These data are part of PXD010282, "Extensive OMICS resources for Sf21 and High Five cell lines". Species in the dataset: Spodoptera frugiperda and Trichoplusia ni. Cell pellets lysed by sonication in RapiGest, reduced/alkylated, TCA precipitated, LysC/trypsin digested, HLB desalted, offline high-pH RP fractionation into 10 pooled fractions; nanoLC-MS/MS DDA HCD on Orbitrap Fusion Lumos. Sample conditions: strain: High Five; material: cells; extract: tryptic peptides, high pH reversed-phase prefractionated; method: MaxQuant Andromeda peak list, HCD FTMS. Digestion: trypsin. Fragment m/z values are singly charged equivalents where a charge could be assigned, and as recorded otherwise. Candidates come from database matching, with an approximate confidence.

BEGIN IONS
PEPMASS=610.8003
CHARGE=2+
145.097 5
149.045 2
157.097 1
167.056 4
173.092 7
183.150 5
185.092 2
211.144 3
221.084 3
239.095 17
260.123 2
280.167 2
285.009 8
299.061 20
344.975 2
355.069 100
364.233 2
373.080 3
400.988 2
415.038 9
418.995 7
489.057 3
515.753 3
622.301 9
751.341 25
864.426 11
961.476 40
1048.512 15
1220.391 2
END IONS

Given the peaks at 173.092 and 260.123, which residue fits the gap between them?
A residue mass of 87.032, that of serine (S), matches the observed gap of 87.031.

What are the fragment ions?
[(622.30, "y5"), (751.34, "y6 +E"), (864.43, "y7 +I"), (961.48, "y8 +P"), (1048.51, "y9 +S"), (173.09, "b2 +TA"), (260.12, "b3 +S"), (515.75, "y9-H2O 2+"), (145.10, "a2")]

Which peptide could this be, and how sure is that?
TASPIESC[+57.0215]TVR
Match confidence: 99%
Competing matches: none in contention